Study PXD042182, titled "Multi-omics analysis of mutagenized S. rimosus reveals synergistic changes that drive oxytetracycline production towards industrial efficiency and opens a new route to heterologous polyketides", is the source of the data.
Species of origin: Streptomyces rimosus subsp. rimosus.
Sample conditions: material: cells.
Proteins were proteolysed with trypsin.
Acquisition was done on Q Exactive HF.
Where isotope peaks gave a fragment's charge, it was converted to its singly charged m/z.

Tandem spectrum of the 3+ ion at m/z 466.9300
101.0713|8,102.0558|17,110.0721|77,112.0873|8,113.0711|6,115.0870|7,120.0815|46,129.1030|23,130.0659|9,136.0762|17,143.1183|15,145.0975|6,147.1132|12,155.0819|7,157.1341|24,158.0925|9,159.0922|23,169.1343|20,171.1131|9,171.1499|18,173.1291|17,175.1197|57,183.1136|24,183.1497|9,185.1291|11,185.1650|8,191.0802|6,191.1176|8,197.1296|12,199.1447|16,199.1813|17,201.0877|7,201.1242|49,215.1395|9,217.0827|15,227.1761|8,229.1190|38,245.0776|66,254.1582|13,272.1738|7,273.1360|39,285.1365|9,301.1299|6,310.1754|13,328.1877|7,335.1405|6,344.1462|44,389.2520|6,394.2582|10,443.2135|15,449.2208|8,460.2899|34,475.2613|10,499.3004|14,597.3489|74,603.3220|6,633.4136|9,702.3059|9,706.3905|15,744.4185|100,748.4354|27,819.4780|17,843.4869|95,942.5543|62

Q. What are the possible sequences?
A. IDEVVVFHALTR
Certainty: 99%
Could also be: none found

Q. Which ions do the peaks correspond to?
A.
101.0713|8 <unassigned>,102.0558|17 <imm E>,110.0721|77 <imm H>,112.0873|8 <imm R-NH3>,113.0711|6 <unassigned>,115.0870|7 <unassigned>,120.0815|46 <imm F>,129.1030|23 <unassigned>,130.0659|9 <unassigned>,136.0762|17 <unassigned>,143.1183|15 <unassigned>,145.0975|6 <unassigned>,147.1132|12 <unassigned>,155.0819|7 <unassigned>,157.1341|24 <int AL-CO>,158.0925|9 <y1-NH3>,159.0922|23 <unassigned>,169.1343|20 <unassigned>,171.1131|9 <unassigned>,171.1499|18 <int VV-CO>,173.1291|17 <unassigned>,175.1197|57 <y1>,183.1136|24 <unassigned>,183.1497|9 <unassigned>,185.1291|11 <int AL>,185.1650|8 <unassigned>,191.0802|6 <unassigned>,191.1176|8 <unassigned>,197.1296|12 <int LT-H2O>,199.1447|16 <int VV>,199.1813|17 <unassigned>,201.0877|7 <unassigned>,201.1242|49 <a2>,215.1395|9 <int LT>,217.0827|15 <int DE-CO>,227.1761|8 <unassigned>,229.1190|38 <b2>,245.0776|66 <int DE>,254.1582|13 <unassigned>,272.1738|7 <unassigned>,273.1360|39 <unassigned>,285.1365|9 <int FH>,301.1299|6 <unassigned>,310.1754|13 <int EVV-H2O>,328.1877|7 <int EVV>,335.1405|6 <unassigned>,344.1462|44 <int DEV>,389.2520|6 <y3>,394.2582|10 <unassigned>,443.2135|15 <int DEVV>,449.2208|8 <unassigned>,460.2899|34 <y4>,475.2613|10 <unassigned>,499.3004|14 <unassigned>,597.3489|74 <y5>,603.3220|6 <unassigned>,633.4136|9 <unassigned>,702.3059|9 <unassigned>,706.3905|15 <unassigned>,744.4185|100 <y6>,748.4354|27 <unassigned>,819.4780|17 <unassigned>,843.4869|95 <y7>,942.5543|62 <y8>

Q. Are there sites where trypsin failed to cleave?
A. Zero missed sites.

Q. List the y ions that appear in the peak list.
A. y1, y3, y4, y5, y6, y7 and y8.

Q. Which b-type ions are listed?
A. b2.